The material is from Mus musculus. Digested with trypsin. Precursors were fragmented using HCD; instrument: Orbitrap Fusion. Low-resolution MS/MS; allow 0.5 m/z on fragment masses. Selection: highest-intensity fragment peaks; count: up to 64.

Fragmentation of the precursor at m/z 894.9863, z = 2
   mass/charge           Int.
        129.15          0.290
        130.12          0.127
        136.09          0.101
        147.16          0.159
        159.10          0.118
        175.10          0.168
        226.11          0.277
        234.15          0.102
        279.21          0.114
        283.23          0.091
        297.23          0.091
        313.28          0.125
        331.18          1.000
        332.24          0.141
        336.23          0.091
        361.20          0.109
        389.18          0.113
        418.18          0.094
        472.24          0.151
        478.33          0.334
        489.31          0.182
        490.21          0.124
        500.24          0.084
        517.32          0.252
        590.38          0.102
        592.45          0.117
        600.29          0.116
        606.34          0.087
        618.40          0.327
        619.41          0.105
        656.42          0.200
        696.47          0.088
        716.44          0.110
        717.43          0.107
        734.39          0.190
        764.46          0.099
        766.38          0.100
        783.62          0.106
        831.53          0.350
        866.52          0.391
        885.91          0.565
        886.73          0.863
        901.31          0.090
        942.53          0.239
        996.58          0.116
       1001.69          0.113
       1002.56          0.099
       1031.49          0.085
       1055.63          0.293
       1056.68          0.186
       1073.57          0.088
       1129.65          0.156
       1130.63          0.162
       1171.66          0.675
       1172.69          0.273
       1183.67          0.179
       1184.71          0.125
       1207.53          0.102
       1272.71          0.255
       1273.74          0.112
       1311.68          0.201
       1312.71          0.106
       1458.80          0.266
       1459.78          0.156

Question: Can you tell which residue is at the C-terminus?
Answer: K = lysine.

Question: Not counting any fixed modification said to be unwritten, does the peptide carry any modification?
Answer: The answer is no.

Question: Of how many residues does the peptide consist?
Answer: The peptide has 16 residues.

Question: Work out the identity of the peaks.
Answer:
  129.15 y1-H2O
  136.09 imm. Y
  147.16 y1
  226.11 b2
  234.15 y2
  279.21 b3-H2O
  297.23 b3
  313.28 y3-H2O
  331.18 y3
  336.23 b4-H2O
  478.33 y4
  489.31 a5
  500.24 b5-NH3
  517.32 b5
  590.38 a6
  592.45 b11++
  600.29 b6-H2O
  606.34 y5
  618.40 b6
  619.41 b6 isotope
  656.42 b12++
  716.44 y6-H2O
  734.39 y6
  885.91 parent-H2O++
  942.53 b9
  1055.63 b10
  1056.68 b10 isotope
  1171.66 y10
  1172.69 y10 isotope
  1183.67 b11
  1184.71 b11 isotope
  1272.71 y11
  1273.74 y11 isotope
  1311.68 b12
  1312.71 b12 isotope
  1458.80 b13
  1459.78 b13 isotope

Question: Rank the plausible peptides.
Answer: KPAGYTPQVIQQFPSK
Posterior probability: 99%
Runners-up: nothing close

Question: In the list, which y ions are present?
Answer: y1, y2, y3, y4, y5, y6, y10 and y11.

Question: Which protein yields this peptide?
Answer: DENN domain-containing protein 2C (Dennd2c, Q6P9P8), residues 490 to 505.

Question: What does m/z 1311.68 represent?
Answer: The peak at m/z 1311.68 is the ion b12, which here means the first 12 residues (KPAGYTPQVIQQ), charge 1+.

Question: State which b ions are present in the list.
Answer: b2, b3, b5, b6, b9, b10, b11, b12 and b13.